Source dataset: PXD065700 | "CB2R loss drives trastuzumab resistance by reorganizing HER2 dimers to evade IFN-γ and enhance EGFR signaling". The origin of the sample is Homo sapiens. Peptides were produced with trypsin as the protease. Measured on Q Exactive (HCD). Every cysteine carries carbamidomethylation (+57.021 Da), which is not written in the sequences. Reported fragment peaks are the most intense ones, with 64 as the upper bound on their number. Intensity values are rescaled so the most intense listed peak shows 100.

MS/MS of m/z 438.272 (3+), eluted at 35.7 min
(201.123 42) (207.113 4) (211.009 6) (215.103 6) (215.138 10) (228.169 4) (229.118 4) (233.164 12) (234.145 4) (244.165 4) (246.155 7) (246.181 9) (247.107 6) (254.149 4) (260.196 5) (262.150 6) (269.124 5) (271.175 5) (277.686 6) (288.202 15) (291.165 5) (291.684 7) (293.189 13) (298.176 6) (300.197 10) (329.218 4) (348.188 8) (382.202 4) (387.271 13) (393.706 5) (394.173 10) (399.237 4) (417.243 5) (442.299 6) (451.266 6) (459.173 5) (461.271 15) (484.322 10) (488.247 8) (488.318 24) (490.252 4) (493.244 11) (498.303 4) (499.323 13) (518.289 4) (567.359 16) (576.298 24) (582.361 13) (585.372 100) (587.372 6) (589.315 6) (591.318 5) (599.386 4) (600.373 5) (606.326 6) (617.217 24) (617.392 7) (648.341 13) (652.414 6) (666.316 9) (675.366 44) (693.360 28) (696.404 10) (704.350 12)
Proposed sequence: KVTLGTQPTVLR
Conf.: 0.99
Mods: none; Molecular formula: C58H105N17O17; Theoretical neutral mass: 1311.7874 Da; Matched intensity: 36%; Backbone bonds with an ion: 9 of 11; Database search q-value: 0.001; Source protein: DNA damage-binding protein 1 (DDB1, Q16531); Position in protein: 628-639; Taxon: Homo sapiens; Neutral mass: 1311.794 Da
Interpreted peaks: [(228.169, "b2"), (271.175, "y2-NH3"), (288.202, "y2"), (291.684, "b6-H2O^2+"), (293.189, "y5^2+"), (298.176, "int PTV"), (329.218, "b3"), (387.271, "y3"), (442.299, "b4"), (488.318, "y4"), (499.323, "b5"), (567.359, "y5-H2O"), (582.361, "b6-H2O"), (585.372, "y5"), (600.373, "b6"), (696.404, "y6-NH3")]